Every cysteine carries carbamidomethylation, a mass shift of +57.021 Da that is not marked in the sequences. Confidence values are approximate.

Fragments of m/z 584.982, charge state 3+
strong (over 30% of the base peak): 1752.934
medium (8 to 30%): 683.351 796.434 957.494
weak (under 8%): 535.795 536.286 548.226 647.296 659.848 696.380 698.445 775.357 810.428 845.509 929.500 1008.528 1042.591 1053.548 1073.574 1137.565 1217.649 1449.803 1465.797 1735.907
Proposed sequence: KHAVLM[+15.9949]NFLFTM[+15.9949]LR
Probability correct: 0.90
Elemental formula: C80H129N21O19S2; Monoisotopic mass: 1751.9215 Da; Share of listed intensity explained: 31%; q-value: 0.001; Protein: Coatomer subunit gamma-1 (Copg1, Q9QZE5); Protein's organism: Mus musculus; Measured neutral mass: 1751.924 Da; Residues the ladder does not order: K1-M6, M12-R14
Fragment ions: 536.29 [y4] | 683.35 [y5] | 796.43 [y6] | 696.38 [b6] | 810.43 [b7] | 957.49 [b8] | 535.80 [b9++] | 1217.65 [b10] | 659.85 [b11++] | 1053.55 [b9-NH3] | 929.50 [a8]

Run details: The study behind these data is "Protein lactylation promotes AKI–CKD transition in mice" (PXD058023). The specimen is from Mus musculus. Recorded for this sample: material: kidney. Digestion enzyme: trypsin. The mass spectrometer was timsTOF Pro. The peak lists were processed by MaxQuant, which moves fragments of known charge to their 1+ m/z.